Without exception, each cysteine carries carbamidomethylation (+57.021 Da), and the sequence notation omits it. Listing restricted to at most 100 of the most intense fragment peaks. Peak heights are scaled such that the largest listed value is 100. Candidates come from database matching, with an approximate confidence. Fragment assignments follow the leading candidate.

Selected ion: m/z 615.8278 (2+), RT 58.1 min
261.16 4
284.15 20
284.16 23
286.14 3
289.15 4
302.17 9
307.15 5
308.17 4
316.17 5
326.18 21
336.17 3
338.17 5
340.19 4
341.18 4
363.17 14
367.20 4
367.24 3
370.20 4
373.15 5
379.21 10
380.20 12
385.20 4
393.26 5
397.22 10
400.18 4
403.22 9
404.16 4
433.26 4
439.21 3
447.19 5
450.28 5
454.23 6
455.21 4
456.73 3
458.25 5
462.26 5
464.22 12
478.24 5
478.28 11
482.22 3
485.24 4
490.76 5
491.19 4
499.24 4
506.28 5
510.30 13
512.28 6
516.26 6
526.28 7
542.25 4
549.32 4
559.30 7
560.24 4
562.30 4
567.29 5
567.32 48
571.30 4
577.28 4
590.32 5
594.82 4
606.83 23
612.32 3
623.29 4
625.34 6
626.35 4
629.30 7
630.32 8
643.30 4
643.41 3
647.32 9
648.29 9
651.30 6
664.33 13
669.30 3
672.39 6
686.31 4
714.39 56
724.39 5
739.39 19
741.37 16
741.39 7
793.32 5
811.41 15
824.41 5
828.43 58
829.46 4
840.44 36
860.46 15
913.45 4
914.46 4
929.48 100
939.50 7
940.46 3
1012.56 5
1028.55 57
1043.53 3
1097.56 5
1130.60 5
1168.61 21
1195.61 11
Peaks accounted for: y3 +HVA at 326.18, y4 +A at 397.22, y5 +L at 510.30, y6 +G at 567.32, y7 +F at 714.39, y8 +N at 828.43, y9 +T at 929.48, y10 +V at 1028.55, b3 +TTV at 302.17, b4 +T at 403.22, b6 +NF at 664.33, b11 2+ at 571.30, y3-H2O at 308.17, y4-H2O at 379.21, y8-NH3 at 811.41, y9-NH3 2+ at 456.73, b3-H2O at 284.16, b4-H2O at 385.20, b11-H2O 2+ at 562.30, p-H2O 2+ at 606.83, TNF internal at 363.17
Best match: TTVTNFGLAHVA (0.99)
PTMs: none | Formula: C55H87N15O17 | Theoretical neutral mass: 1229.6404 Da | Mass error: +0.5 ppm | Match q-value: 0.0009 | Peptide ends: one end was not made by the enzyme | Order not shown by the fragments: H10-V11

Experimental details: The biological source of the sample is Flavobacterium johnsoniae. Sample conditions: medium: CYE medium. The digest was prepared with trypsin. Instrument for these spectra: timsTOF Pro.